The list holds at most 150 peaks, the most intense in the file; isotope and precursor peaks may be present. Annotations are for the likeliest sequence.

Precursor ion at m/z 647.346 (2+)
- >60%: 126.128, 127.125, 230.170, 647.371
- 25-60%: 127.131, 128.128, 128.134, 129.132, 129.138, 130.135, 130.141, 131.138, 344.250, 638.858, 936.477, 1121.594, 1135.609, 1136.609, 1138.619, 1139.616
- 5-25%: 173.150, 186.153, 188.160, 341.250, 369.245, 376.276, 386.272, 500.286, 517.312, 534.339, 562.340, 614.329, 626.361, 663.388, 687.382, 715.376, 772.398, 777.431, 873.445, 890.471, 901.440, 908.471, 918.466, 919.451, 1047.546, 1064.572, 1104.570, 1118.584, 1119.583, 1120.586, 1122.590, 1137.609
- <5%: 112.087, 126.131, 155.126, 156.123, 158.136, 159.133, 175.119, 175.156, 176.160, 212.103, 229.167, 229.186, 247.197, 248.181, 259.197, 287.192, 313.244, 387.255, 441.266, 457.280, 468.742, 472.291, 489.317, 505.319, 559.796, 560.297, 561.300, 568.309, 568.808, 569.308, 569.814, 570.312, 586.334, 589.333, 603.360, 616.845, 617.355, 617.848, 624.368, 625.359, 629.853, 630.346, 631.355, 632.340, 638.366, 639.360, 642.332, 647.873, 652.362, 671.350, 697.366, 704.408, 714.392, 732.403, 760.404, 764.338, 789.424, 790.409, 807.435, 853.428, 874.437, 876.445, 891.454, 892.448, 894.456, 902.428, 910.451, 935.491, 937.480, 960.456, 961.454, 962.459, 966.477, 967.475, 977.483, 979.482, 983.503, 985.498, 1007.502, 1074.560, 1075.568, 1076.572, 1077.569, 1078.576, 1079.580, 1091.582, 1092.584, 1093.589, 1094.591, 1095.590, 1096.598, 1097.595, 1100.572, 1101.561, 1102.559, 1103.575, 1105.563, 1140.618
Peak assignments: 112.087: Imm-R-NH3 | 126.128: reporter ion | 126.131: reporter ion | 127.125: reporter ion | 127.131: reporter ion | 128.128: reporter ion | 128.134: reporter ion | 129.132: reporter ion | 129.138: reporter ion | 130.135: reporter ion | 130.141: reporter ion | 131.138: reporter ion | 175.119: y1 | 230.170: whole tag | 259.197: a1 | 287.192: b1 | 441.266: b3 | 624.368: a6 | 642.332: y8 | 652.362: b6 | 853.428: y11 | 910.451: y12 | 1007.502: y13 | 1091.582: a13 | 1092.584: a13 M+1 | 1093.589: a13 M+2 | 1101.561: b13-H2O | 1102.559: b13-H2O M+1 | 1119.583: b13 | 1120.586: b13 M+1
Peptide: [TMT6plex]-GPGPGGPGGAGGAR - probable
Mods: a TMT 6/10/11-plex tag on the N-terminus
Monoisotopic mass: 1292.6788 Da
Neutral mass: 1292.677 Da

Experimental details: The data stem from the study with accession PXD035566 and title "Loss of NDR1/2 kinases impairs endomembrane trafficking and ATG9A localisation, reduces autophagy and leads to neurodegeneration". The sample was prepared from Mus musculus. Enzyme used for proteolysis: trypsin. Note that the data were acquired on Orbitrap Eclipse with HCD fragmentation.